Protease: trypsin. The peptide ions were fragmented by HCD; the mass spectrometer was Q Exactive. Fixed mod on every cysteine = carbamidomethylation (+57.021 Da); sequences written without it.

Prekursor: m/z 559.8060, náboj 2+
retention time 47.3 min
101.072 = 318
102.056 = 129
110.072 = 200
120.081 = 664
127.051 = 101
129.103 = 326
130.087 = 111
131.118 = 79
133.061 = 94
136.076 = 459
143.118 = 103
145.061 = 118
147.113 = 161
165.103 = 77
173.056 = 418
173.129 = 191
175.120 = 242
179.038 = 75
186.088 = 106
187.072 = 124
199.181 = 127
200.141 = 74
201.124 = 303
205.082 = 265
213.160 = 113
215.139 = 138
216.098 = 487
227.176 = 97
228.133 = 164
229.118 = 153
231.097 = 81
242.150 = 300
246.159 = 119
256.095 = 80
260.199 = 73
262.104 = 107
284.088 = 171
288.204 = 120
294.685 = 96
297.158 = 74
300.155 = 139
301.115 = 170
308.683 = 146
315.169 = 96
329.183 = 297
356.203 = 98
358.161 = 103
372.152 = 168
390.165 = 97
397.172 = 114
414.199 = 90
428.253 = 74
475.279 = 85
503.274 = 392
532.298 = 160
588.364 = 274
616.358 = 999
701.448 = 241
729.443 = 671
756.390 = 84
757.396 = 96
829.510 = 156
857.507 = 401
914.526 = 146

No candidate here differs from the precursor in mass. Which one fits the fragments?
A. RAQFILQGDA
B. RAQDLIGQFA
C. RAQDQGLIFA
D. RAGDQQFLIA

Chosen: A (RAQFILQGDA).

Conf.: 0.99
Annotation: 101.07 imm. Q, 120.08 imm. F, 187.07 y2-H2O, 205.08 y2, 262.10 y3, 301.12 int QGD, 308.68 b5++, 356.20 b3, 372.15 y4-H2O, 390.17 y4, 414.20 int LQGD, 475.28 a4, 503.27 b4, 588.36 a5, 616.36 b5, 701.45 a6, 729.44 b6, 829.51 a7, 857.51 b7, 914.53 b8